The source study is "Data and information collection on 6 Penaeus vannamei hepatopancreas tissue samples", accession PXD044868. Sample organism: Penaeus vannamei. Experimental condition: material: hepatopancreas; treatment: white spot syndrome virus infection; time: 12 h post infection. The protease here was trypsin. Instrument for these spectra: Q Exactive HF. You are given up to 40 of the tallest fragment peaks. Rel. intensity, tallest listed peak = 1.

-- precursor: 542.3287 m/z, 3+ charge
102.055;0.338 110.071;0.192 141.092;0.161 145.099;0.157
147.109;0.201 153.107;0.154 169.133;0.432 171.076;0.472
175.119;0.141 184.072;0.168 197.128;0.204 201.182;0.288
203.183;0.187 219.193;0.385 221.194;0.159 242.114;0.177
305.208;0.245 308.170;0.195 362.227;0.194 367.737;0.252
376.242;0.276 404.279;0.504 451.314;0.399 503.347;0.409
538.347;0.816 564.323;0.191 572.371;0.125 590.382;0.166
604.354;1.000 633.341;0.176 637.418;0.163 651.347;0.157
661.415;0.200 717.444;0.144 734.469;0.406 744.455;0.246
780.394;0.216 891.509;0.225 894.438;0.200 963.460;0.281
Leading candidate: [iTRAQ8plex]-VVSATEPVSK[iTRAQ8plex]
Estimated probability: 99%
Modified residues: an iTRAQ 8-plex tag on the N-terminus and an iTRAQ 8-plex tag on K10
Theoretical neutral mass: 1623.9657 Da
Precursor mass error: -0.9 ppm
Backbone bonds with an ion: 8 of 9
Protein: Coatomer subunit delta (C7M84_024141, A0A423U1U4)
Position in protein: 257-266
Organism: Penaeus vannamei
Order taken from the database: T5-E6
Fragment ions:
451.314: y(1) +K[iTRAQ8plex]
538.347: y(2) +S
637.418: y(3) +V
734.469: y(4) +P
367.737: y(4)++
404.279: b(1) +[iTRAQ8plex]-V
503.347: b(2) +V
590.382: b(3) +S
661.415: b(4) +A
891.509: b(6) +TE
717.444: y(4)-NH3
572.371: b(3)-H2O
744.455: b(5)-H2O
102.055: immonium E